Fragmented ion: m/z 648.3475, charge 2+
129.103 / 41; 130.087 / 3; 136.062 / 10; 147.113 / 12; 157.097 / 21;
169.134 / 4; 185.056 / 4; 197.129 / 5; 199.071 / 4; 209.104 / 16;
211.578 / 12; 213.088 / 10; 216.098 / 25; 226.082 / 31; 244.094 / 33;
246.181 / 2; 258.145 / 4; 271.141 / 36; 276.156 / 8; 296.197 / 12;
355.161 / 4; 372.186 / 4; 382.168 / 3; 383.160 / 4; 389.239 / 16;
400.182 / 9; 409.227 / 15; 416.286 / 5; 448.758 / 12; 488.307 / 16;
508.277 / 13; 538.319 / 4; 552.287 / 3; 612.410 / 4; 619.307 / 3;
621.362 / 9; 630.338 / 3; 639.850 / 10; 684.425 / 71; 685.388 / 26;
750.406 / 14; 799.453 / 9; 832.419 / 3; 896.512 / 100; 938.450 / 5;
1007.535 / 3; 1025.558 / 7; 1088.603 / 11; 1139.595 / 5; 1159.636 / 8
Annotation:
147.113 y1
276.156 y2
389.239 y3
488.307 y4
684.425 y6
799.453 y7
896.512 y8
448.758 y8^2+
1025.558 y9
1139.595 y10
157.097 b2
271.141 b3
400.182 b4
130.087 y1-17
258.145 y2-18
1007.535 y9-18
382.168 b4-18
383.160 b4-17
129.103 a2
372.186 a4
169.134 internal PV-28
197.129 internal PV
213.088 internal PD
216.098 internal NE-28
226.082 internal NE-18
244.094 internal NE
296.197 internal PVV
508.277 internal PDPVV
621.362 internal PDPVVL
Candidate sequences: {"GVNEPDPVVLEK": "99%"}
Elemental formula: C57H94N14O20
Matched intensity: 76%
Protein: Hypothetical transglycosylase (BruAb2_0070, Q57A13)
Location: 67-78
Species: Brucella abortus
Measured neutral mass: 1294.680 Da

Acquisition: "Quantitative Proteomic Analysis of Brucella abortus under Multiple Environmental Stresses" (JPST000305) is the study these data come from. Origin (species): Brucella abortus. Sample conditions: strain: 104-M; material: cells. Enzymatic digestion was performed using trypsin. Source instrument: Q Exactive.